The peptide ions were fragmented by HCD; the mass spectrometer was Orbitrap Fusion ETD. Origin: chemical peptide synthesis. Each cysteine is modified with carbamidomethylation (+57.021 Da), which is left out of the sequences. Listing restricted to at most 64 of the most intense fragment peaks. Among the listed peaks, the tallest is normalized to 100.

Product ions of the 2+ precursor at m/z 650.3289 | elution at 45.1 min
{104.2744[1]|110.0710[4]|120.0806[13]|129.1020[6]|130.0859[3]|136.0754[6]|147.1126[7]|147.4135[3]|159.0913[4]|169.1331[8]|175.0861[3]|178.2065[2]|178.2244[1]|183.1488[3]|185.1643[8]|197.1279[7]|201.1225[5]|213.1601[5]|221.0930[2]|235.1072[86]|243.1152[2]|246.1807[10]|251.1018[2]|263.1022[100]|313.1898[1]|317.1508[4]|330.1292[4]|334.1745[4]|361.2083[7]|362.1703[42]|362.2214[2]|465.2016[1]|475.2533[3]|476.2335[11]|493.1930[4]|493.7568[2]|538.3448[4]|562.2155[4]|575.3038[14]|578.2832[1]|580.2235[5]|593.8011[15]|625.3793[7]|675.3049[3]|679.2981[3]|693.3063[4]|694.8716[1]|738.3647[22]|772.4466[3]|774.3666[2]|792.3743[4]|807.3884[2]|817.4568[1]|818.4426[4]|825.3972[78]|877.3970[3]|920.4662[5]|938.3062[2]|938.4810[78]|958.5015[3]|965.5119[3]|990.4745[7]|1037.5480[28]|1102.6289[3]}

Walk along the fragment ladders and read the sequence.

The precursor sits at m/z 650.3289 with charge 2+, so the neutral mass is 1298.643 Da.

y series, read from the C-terminus, beginning at water plus a proton (19.018):
y1 147.1126: +128.0948 = K
y2 246.1807: +99.0681 = V
y3 361.2083: +115.0276 = D
y4 476.2335: +115.0252 = D
y5 575.3038: +99.0703 = V
y6 738.3647: +163.0609 = Y
y7 825.3972: +87.0325 = S
y8 938.4810: +113.0838 = L/I
y9 1037.5480: +99.0670 = V
Taking the last y ion from MH+ leaves 262.10 = possibly D + F

The b ladder begins at 1.007 (a proton) and is read from the N-terminus:
b2 263.1022: +262.0949 = possibly D + F, or M + M
b3 362.1703: +99.0681 = V
b4 475.2533: +113.0830 = L/I

That gives <gap 262.0949>VLSYVDDVK; these steps do not settle the rest. Mass does not tell L from I, so L stands for either.

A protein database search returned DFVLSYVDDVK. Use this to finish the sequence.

DF weighs 262.095, for the gap of 262.0949.
Total: 1298.639 Da calculated, 1298.643 Da from the precursor.

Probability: 0.99
Annotated peaks: immonium F 120.0806, y1-H2O 129.1020, y1-NH3 130.0859, immonium Y 136.0754, y1 147.1126, int(VL-CO) 185.1643, int(LS) 201.1225, int(VL) 213.1601, a2 235.1072, y2 246.1807, int(SY) 251.1018, b2 263.1022, int(VDD) 330.1292, a3 334.1745, y3 361.2083, b3 362.1703, int(SYVD) 465.2016, b4 475.2533, y4 476.2335, int(YVDD) 493.1930, y5 575.3038, y6 738.3647, y7-H2O 807.3884, y7 825.3972, y8-H2O 920.4662, y8 938.4810, y9 1037.5480